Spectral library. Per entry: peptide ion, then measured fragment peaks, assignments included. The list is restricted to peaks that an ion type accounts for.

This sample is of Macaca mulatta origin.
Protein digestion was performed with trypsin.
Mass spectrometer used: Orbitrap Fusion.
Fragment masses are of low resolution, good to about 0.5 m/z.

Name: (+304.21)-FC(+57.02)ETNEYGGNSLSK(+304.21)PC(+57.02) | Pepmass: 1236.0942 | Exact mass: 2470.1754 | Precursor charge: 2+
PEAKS
mass=708.4;height=82 (y3)
mass=741.4;height=98 (b3)
mass=795.4;height=186 (y4)
mass=796.4;height=75 (y4+i)
mass=908.5;height=61 (y5)
mass=956.4;height=89 (b5)
mass=957.4;height=62 (b5+i)
mass=995.5;height=118 (y6)
mass=1085.6;height=283 (b6)
mass=1086.5;height=147 (b6+i)
mass=1089.6;height=499 (b14-H2O^2)
mass=1098.6;height=1000 (b14^2)
mass=1166.6;height=76 (y8)
mass=1223.7;height=106 (y9)
mass=1248.5;height=174 (b7)
mass=1249.5;height=120 (b7+i)
mass=1305.6;height=88 (b8)
mass=1386.7;height=157 (y10)
mass=1387.6;height=109 (y10+i)
mass=1476.6;height=100 (b10)
mass=1477.6;height=105 (b10+i)
mass=1563.6;height=75 (b11)
mass=1658.7;height=73 (b12-H2O)
mass=1676.7;height=154 (b12)
mass=1677.7;height=162 (b12+i)
mass=1730.9;height=68 (y13)
mass=1763.7;height=165 (b13)
mass=1764.7;height=126 (b13+i)
Posterior probability: 0.99

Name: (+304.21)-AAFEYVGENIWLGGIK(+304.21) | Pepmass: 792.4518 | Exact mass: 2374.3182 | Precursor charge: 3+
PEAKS
mass=451.3;height=1000 (y1)
mass=452.3;height=162 (y1+i)
mass=564.4;height=225 (y2)
mass=621.4;height=392 (y3)
mass=622.4;height=85 (y3+i)
mass=678.4;height=793 (y4)
mass=679.4;height=296 (y4+i)
mass=699.9;height=766 (b10^2)
mass=849.4;height=575 (b12^2)
mass=878.4;height=194 (b13^2)
mass=886.4;height=92 (b5)
mass=906.4;height=308 (b14^2)
mass=963.5;height=807 (b15^2)
mass=977.6;height=225 (y6)
mass=978.6;height=94 (y6+i)
mass=985.6;height=153 (b6)
mass=986.5;height=94 (b6+i)
mass=1398.6;height=143 (b10)
mass=1399.6;height=94 (b10+i)
Posterior probability: 0.99

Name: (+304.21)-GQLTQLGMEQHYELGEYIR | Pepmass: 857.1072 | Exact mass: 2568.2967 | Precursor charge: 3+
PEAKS
mass=451.3;height=317 (y3)
mass=501.8;height=249 (b7^2)
mass=590.3;height=317 (y9^2)
mass=603.3;height=339 (b3)
mass=637.3;height=708 (y5)
mass=750.5;height=882 (y6)
mass=751.4;height=385 (y6+i)
mass=764.3;height=451 (b11^2)
mass=813.4;height=299 (y13^2)
mass=832.5;height=688 (b5)
mass=845.9;height=262 (b12^2)
mass=879.4;height=801 (y7)
mass=880.4;height=363 (y7+i)
mass=910.5;height=411 (b13^2)
mass=945.6;height=265 (b6)
mass=967.5;height=301 (b14^2)
mass=1002.6;height=239 (b7)
mass=1042.5;height=1000 (y8)
mass=1043.5;height=676 (y8+i)
mass=1060.0;height=247 (b16^2)
mass=1179.6;height=667 (y9)
mass=1180.5;height=295 (y9+i)
mass=1262.6;height=417 (b9)
mass=1307.6;height=335 (y10)
mass=1390.8;height=329 (b10)
Posterior probability: 0.99

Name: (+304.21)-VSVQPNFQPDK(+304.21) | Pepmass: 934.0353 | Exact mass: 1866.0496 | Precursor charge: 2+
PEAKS
mass=404.3;height=182 (b1)
mass=451.3;height=318 (y1)
mass=590.3;height=275 (b3)
mass=663.3;height=928 (y3)
mass=664.4;height=141 (y3+i)
mass=718.4;height=1000 (b4)
mass=719.4;height=142 (b4+i)
mass=1076.5;height=206 (b7)
mass=1149.6;height=903 (y7)
mass=1150.5;height=327 (y7+i)
mass=1204.6;height=703 (b8)
mass=1260.5;height=127 (y8-NH3)
mass=1277.6;height=128 (y8)
mass=1416.7;height=340 (b10)
mass=1417.6;height=148 (b10+i)
mass=1463.8;height=269 (y10)
mass=1464.8;height=120 (y10+i)
Posterior probability: 0.99